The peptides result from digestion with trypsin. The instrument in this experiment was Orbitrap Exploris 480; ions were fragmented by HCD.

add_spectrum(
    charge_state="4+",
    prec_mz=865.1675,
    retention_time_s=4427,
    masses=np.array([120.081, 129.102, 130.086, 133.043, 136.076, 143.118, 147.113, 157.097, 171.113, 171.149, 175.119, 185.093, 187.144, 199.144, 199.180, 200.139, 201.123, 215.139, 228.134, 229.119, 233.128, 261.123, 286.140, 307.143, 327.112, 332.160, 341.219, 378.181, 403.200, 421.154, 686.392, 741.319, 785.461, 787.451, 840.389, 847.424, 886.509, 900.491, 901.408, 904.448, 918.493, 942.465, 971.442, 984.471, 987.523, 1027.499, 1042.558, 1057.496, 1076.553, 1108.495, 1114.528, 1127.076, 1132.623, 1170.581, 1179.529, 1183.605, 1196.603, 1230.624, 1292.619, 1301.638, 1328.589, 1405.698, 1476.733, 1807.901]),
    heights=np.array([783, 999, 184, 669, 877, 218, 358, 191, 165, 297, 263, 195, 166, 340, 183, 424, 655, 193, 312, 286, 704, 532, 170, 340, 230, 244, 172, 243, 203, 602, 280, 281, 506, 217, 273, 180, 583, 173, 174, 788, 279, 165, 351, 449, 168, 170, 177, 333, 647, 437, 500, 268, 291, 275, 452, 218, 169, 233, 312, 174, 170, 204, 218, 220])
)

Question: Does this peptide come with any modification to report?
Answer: Yes. Reportable: carbamidomethylation on C11, carbamidomethylation on C14 and carbamidomethylation on C29.

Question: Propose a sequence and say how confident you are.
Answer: VKVEVMVTPSC(+57.02)PYC(+57.02)PYAALLAHMVAYEAC(+57.02)K, probability 98%

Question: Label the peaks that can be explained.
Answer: 129.102 (y(1)-H2O) | 130.086 (y(1)-NH3) | 133.043 (imm. C(cam)) | 136.076 (imm. Y) | 143.118 (VA-CO internal) | 147.113 (y(1)) | 157.097 (PS-CO internal) | 171.113 (VA internal) | 185.093 (PS internal) | 201.123 (VT internal) | 229.119 (VE internal) | 233.128 (PY-CO internal) | 261.123 (PY internal) | 286.140 (TPS internal) | 307.143 (y(2)) | 332.160 (PYA internal) | 378.181 (y(3)) | 403.200 (PYAA internal) | 421.154 (C(+57.02)PY internal) | 686.392 (b(6)) | 741.319 (y(6)) | 785.461 (b(7)) | 840.389 (y(7)) | 886.509 (b(8)) | 904.448 (y(16)^2) | 971.442 (y(8)) | 984.471 (y(17)^2) | 1027.499 (b(27)^3) | 1108.495 (y(9)) | 1114.528 (y(19)^2) | 1179.529 (y(10)) | 1230.624 (b(11)) | 1292.619 (y(11)) | 1328.589 (y(23)-NH3^2) | 1405.698 (y(12)) | 1476.733 (y(13)) | 1807.901 (y(16))

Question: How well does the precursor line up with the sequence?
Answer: m/z (calc) = 865.1676; error = -0.1 ppm.

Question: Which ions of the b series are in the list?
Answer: b6, b7, b8, b11 and b27.

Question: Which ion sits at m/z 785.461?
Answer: m/z 785.461 is due to b(7), that is, the first 7 residues (VKVEVMV), charge 1+.